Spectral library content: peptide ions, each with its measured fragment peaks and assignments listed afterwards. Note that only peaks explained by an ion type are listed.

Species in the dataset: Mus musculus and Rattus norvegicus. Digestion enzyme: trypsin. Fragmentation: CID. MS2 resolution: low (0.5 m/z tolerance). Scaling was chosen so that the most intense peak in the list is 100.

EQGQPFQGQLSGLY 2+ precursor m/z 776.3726
  425.14 | 18 b4-H2O
  439.17 | 13 y4
  443.13 | 33 b4
  669.23 | 10 b6-H2O
  687.24 | 23 b6
  737.37 | 49 y7
  797.42 | 17 b7-H2O
  815.28 | 54 b7
  847.45 | 17 y8-H2O
  865.56 | 27 y8
  1000.52 | 24 b9
  1109.54 | 100 y10
  1113.58 | 31 b10
  1200.64 | 24 b11
  1257.60 | 65 b12
Confidence: 0.99

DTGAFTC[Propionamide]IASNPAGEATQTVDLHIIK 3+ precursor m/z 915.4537
  492.23 | 6 b5
  510.39 | 6 y4
  593.35 | 5 b6
  623.49 | 8 y5
  738.44 | 10 y6
  749.37 | 7 b7-H2O
  767.41 | 6 b7
  797.13 | 43 y15^2
  837.67 | 12 y7
  854.13 | 43 y16^2
  862.46 | 7 b8-H2O
  863.53 | 4 b8-H2O isotope
  880.55 | 14 b8
  933.15 | 30 y18^2
  938.64 | 10 y8
  951.45 | 8 b9
  989.78 | 62 y19^2
  1020.49 | 5 b10-H2O
  1038.58 | 4 b10
  1067.71 | 10 y20-H2O^2
  1076.80 | 81 y20^2
  1127.30 | 100 y21^2
  1149.73 | 4 y10-H2O
  1167.71 | 8 y10
  1168.62 | 6 y10 isotope
  1200.87 | 54 y22^2
  1238.79 | 7 y11
  1239.71 | 5 y11 isotope
  1424.93 | 8 y13
Confidence: 0.90

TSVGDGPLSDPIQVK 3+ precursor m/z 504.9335
  270.16 | 8 b3-H2O
  292.68 | 24 y5^2
  350.23 | 13 y6^2
  355.16 | 6 b8-H2O^2
  364.15 | 9 b8^2
  393.77 | 10 y7^2
  407.65 | 11 b9^2
  460.18 | 14 b5
  465.29 | 5 b10^2
  517.03 | 11 b6
  527.18 | 6 y10^2
  584.35 | 100 y5
  604.27 | 20 y12-H2O^2
  613.33 | 15 y12^2
  634.32 | 5 b13^2
  653.78 | 31 y13-H2O^2
  662.92 | 22 y13^2
  699.33 | 25 y6
  727.29 | 17 b8
  786.37 | 26 y7
  929.49 | 8 b10
Confidence: 0.99

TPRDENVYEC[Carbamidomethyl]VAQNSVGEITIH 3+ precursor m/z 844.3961
  370.16 | 28 y3
  483.26 | 23 y4
  612.21 | 16 y5
  669.28 | 100 y6
  670.34 | 26 y6 isotope
  673.34 | 22 b11-H2O^2
  682.59 | 14 b11^2
  708.86 | 19 b12-H2O^2
  717.84 | 21 b12^2
  768.38 | 38 y7
  781.74 | 16 b13^2
  812.39 | 47 b7
  813.39 | 18 b7 isotope
  855.47 | 16 y8
  882.61 | 18 b15^2
  932.04 | 32 b16^2
  951.55 | 28 b17-H2O^2 or y9-H2O
  960.56 | 26 b17^2
  969.51 | 34 y9
  970.52 | 13 y9 isotope
  1015.99 | 21 b18-H2O^2
  1024.90 | 18 b18^2
  1081.74 | 94 b19^2
  1097.53 | 14 y10
  1098.51 | 12 y10 isotope
  1104.47 | 17 b9
  1132.21 | 20 b20^2
  1168.59 | 33 y11
  1363.59 | 15 b11
Confidence: 0.99